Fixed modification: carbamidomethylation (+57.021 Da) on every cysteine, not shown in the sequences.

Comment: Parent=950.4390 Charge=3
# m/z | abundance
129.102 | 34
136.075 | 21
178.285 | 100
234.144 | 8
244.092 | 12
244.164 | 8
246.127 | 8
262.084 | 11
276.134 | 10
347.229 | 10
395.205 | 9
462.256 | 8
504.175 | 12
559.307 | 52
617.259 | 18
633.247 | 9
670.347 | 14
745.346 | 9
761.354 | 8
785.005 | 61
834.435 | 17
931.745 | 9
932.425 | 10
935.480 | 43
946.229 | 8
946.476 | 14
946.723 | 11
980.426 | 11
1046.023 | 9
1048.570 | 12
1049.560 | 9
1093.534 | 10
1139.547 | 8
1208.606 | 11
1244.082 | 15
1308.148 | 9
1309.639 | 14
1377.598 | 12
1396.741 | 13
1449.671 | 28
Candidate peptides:
  AGDMELKPFSGEDYTCITFQPDLSK (high)
PTMs: only the fixed ones | Formula: C125H189N29O43S2 | Calculated mass: 2848.2935 Da | Precursor mass error: +0.6 ppm | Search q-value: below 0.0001 | Source protein: DNA topoisomerase 2-alpha (Top2a, Q01320) | Residues: 200-224 | Neutral mass: 2848.295 Da
Explained peaks: 234.144 -> y2 +SK | 347.229 -> y3 +L | 462.256 -> y4 +D | 559.307 -> y5 +P | 834.435 -> y7 +FQ | 935.480 -> y8 +T | 1048.570 -> y9 +I | 1208.606 -> y10 +C | 1309.639 -> y11 +T | 244.092 -> b3 +AGD | 504.175 -> b5 +ME | 617.259 -> b6 +L | 745.346 -> b7 +K | 1377.598 -> b13 | 129.102 -> y1-H2O | 633.247 -> int. PFSGED | 136.075 -> Y immonium

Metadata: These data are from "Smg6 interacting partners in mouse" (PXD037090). The sample originates from Mus musculus. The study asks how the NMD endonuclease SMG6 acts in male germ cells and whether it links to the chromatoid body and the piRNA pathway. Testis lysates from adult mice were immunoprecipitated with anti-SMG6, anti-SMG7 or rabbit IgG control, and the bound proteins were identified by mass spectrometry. Proteins were subjected to digestion with trypsin. Tandem mass spectra were obtained on LTQ Orbitrap Elite by means of HCD fragmentation.